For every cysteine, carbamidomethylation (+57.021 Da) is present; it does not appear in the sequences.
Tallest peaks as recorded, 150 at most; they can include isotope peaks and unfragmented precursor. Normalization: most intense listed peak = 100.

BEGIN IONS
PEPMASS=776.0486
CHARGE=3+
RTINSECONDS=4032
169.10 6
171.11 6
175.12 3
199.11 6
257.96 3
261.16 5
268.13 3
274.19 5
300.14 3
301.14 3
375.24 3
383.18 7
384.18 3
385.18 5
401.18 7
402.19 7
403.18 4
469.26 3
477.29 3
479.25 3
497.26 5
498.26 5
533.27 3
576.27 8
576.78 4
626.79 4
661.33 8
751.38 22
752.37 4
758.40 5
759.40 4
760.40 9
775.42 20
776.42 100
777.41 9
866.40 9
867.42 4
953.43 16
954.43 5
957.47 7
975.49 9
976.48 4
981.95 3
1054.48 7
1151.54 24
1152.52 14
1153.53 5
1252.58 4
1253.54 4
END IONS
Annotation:
m/z 175.12: y1
m/z 274.19: y2
m/z 751.38: y6
m/z 866.40: y7
m/z 953.43: y8
m/z 1054.48: y9
m/z 1151.54: y10
m/z 576.27: y10++
m/z 1252.58: y11
m/z 626.79: y11++
m/z 752.37: y22+++
m/z 661.33: b7
m/z 760.40: b8
m/z 975.49: b11
m/z 957.47: b11-H2O
m/z 171.11: int. VA
m/z 199.11: int. TP
m/z 576.78: y10++ 13C
m/z 954.43: y8 13C
Best candidate: AKGADAFVAGSVTPTSN[+0.9840]GQYEVR 0.99
PTMs: deamidation on N17
Calculated mass: 2325.1237 Da
Error: +0.1 ppm
Organism: Cupriavidus metallidurans
Neutral mass: 2325.124 Da

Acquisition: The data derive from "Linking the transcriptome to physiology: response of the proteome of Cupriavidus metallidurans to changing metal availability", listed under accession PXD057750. Sample organism: Cupriavidus metallidurans CH34. Conditions of this sample: medium: Tris-buffered mineral salt medium with sodium gluconate. The protease used was trypsin. The mass spectrometer used was Orbitrap Exploris 480, with HCD as the fragmentation method.